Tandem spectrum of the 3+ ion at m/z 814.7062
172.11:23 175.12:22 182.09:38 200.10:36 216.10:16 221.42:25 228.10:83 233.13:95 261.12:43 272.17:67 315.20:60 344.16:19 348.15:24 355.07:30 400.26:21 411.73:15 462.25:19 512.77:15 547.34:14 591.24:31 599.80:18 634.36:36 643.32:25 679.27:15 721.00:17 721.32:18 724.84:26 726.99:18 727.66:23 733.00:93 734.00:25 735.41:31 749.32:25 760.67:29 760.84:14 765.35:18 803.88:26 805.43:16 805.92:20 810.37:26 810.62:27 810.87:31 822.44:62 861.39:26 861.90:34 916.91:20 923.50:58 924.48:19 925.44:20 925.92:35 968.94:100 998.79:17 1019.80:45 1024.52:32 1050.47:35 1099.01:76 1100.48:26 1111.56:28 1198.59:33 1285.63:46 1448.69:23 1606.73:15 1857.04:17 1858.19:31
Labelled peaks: 175.12 y1+, 272.17 y2+, 400.26 y3+, 547.34 y4+, 634.36 y5+, 735.41 y6+, 822.44 y7+, 411.73 y7++, 923.50 y8+, 462.25 y8++, 1024.52 y9+, 512.77 y9++, 1111.56 y10+, 1198.59 y11+, 599.80 y11++, 1285.63 y12+, 643.32 y12++, 1448.69 y13+, 724.84 y13++, 1606.73 y15+, 803.88 y15++, 861.39 y16++, 925.44 y17++, 968.94 y18++, 1050.47 y19++, 1099.01 y20++, 733.00 y20+++, 721.32 b7+, 805.43 y7-NH3+, 916.91 y17-NH3++, 228.10 b3-H2O+, 216.10 int(SQ), 233.13 int(PY-CO), 261.12 int(PY), 348.15 int(PYS), 591.24 int(PYSQD), 861.90 y16++ isotope
Candidate peptides: {"GSTPYSQDSAYSSSTTSTSFKPR": "very high, 99%"}
PTMs: none
Chemical formula: C103H156N28O41
Explained intensity: 66%
Bonds covered: 19 of 22
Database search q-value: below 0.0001
From protein: Histone-lysine N-methyltransferase SETD1A (SETD1A, O15047)
Position in protein: 277-299
Measured neutral mass: 2441.097 Da
Residues whose order the peaks leave open: G1-T3, S9-A10

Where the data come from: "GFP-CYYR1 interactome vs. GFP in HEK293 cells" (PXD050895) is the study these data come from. The material is from Homo sapiens. Digested with trypsin. How were the spectra acquired? On Q Exactive HF-X, using HCD.